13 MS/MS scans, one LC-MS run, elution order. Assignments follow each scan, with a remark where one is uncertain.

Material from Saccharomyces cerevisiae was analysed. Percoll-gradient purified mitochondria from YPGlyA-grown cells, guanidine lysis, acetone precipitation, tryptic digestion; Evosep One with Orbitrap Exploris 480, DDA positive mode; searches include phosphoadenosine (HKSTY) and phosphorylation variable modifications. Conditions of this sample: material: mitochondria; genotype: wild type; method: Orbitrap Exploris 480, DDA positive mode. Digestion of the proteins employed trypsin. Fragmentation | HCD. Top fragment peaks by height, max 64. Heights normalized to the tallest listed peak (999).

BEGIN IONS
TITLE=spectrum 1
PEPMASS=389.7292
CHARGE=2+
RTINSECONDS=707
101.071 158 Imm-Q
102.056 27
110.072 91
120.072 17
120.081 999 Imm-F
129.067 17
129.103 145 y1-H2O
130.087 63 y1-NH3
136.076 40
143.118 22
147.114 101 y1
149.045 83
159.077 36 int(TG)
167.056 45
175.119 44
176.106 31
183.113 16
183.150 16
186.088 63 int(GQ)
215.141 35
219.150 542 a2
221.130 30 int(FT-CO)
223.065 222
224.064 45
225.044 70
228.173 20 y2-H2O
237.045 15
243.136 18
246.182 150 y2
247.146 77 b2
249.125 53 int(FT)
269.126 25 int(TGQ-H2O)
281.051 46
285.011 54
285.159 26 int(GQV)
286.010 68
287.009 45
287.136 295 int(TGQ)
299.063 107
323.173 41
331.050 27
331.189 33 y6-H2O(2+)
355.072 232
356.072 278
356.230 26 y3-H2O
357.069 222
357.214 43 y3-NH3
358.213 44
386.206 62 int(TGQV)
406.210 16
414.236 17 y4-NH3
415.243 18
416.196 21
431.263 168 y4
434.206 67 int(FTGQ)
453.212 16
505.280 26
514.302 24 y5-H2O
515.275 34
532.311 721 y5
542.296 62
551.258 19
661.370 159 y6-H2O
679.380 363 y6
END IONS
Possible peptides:
  VFTGQVK (90%)
Intensity explained: 67%
Bonds covered: 5 of 6
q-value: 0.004
Source protein: 2-isopropylmalate synthase (LEU4, P06208)
Protein's organism: Saccharomyces cerevisiae
Measured neutral mass: 777.444 Da

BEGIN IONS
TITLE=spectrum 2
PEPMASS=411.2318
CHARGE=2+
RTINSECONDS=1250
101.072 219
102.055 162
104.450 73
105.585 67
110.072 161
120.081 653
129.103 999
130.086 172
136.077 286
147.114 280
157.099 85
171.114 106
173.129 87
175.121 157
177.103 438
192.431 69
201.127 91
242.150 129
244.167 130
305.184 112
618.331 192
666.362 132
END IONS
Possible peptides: unassigned
Measured neutral mass: 820.449 Da

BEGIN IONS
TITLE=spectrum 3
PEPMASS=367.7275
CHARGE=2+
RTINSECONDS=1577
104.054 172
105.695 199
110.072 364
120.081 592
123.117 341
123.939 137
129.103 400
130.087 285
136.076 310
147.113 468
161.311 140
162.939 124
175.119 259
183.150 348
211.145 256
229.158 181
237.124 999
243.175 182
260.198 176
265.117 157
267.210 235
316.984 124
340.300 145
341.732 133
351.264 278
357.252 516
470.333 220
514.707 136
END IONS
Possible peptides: unassigned
Measured neutral mass: 733.440 Da

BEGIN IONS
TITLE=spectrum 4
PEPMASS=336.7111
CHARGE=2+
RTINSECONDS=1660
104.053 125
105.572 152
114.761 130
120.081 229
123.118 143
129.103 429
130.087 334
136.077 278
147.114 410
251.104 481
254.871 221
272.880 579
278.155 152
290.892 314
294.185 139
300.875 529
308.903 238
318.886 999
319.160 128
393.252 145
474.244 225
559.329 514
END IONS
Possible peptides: no confident match
Measured neutral mass: 671.408 Da

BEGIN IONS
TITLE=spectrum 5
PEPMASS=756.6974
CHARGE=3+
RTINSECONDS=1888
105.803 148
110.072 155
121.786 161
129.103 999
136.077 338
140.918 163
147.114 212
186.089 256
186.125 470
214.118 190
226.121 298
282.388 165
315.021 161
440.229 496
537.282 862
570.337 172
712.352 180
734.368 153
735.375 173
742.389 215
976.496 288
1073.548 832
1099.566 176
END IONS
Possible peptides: unidentified
Measured neutral mass: 2267.070 Da

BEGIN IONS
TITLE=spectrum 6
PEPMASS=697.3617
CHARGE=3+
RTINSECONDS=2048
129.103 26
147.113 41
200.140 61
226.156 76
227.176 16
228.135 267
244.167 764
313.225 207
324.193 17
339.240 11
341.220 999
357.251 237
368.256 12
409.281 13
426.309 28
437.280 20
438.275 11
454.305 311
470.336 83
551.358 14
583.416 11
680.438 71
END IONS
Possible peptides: no peptide assigned
Measured neutral mass: 2089.063 Da

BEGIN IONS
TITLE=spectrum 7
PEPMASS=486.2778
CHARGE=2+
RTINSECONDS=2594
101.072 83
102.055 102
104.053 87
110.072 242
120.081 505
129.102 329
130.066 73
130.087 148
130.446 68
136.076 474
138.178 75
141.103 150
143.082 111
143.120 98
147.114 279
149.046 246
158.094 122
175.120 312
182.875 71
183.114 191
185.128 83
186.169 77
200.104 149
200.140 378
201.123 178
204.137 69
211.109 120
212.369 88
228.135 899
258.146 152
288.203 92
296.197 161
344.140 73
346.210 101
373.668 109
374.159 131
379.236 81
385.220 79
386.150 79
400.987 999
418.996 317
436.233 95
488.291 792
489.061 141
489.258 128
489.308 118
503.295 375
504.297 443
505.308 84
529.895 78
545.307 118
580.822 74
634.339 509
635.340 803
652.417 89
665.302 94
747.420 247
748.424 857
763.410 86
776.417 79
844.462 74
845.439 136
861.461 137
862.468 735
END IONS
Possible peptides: none found
Measured neutral mass: 970.541 Da

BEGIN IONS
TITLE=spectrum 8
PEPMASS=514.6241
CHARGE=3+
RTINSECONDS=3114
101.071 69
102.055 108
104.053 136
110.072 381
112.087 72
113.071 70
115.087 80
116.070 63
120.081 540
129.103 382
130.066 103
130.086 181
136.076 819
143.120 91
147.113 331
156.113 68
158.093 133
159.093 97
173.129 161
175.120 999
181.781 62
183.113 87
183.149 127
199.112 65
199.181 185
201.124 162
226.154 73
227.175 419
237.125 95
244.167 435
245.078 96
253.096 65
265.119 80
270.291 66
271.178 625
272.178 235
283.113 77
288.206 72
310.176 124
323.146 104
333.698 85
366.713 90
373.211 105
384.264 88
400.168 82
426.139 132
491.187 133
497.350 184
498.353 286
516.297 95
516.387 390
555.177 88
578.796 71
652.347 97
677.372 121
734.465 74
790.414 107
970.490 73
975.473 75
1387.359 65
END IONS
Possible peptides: not identified
Measured neutral mass: 1540.850 Da

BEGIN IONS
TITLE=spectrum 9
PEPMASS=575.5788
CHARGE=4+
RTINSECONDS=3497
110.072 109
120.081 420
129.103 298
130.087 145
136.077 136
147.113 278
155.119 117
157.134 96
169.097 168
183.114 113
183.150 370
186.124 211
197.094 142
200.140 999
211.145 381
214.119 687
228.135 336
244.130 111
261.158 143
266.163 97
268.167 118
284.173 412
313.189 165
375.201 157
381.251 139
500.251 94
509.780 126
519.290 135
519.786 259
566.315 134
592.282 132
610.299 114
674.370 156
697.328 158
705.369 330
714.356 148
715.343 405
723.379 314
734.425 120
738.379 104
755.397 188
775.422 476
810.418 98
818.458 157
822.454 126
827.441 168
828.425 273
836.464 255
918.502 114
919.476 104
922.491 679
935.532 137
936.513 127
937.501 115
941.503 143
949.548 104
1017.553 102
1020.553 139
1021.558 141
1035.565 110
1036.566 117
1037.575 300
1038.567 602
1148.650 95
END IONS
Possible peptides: not identified
Measured neutral mass: 2298.286 Da

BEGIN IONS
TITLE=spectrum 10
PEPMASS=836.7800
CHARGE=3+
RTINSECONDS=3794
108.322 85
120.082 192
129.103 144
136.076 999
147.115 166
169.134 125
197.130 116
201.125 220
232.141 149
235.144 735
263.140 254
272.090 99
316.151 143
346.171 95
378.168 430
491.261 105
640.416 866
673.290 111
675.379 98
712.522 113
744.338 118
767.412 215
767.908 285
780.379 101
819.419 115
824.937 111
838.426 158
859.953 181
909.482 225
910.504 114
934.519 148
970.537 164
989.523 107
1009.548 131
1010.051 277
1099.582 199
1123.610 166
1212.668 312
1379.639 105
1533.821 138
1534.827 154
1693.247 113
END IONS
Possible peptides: no confident match
Measured neutral mass: 2507.318 Da

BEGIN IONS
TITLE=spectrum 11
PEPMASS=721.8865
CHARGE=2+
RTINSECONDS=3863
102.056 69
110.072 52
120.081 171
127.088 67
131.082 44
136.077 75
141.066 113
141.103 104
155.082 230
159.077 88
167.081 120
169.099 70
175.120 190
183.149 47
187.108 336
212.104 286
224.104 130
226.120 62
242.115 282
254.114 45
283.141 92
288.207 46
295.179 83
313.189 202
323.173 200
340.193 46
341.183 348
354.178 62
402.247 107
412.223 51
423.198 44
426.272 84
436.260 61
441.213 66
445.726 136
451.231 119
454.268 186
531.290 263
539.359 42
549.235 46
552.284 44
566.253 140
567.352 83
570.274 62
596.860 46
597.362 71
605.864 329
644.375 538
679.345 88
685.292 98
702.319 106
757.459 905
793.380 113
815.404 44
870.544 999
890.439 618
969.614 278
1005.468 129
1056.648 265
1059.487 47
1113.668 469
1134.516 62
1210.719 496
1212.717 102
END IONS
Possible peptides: no confident match
Measured neutral mass: 1441.758 Da

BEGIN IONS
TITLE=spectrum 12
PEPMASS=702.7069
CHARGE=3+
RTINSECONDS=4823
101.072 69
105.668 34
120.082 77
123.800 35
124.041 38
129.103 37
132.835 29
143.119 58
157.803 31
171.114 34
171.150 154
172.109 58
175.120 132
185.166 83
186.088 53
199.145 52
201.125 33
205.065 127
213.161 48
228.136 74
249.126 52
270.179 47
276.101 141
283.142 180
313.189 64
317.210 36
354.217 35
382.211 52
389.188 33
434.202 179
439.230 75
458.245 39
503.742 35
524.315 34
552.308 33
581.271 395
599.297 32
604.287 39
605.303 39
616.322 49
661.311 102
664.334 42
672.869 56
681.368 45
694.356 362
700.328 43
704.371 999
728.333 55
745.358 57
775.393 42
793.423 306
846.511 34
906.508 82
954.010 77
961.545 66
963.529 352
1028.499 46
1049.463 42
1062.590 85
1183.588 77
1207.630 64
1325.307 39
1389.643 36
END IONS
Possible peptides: no peptide assigned
Measured neutral mass: 2105.099 Da

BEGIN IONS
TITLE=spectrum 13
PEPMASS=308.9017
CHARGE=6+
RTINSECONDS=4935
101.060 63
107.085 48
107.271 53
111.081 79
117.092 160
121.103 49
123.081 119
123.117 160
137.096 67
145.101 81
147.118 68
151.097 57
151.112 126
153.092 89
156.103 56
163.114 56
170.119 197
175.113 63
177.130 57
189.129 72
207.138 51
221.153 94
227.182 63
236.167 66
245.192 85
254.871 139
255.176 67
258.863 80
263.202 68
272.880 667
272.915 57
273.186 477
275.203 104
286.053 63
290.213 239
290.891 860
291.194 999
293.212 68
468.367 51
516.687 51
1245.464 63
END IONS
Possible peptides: unknown
Measured neutral mass: 1847.367 Da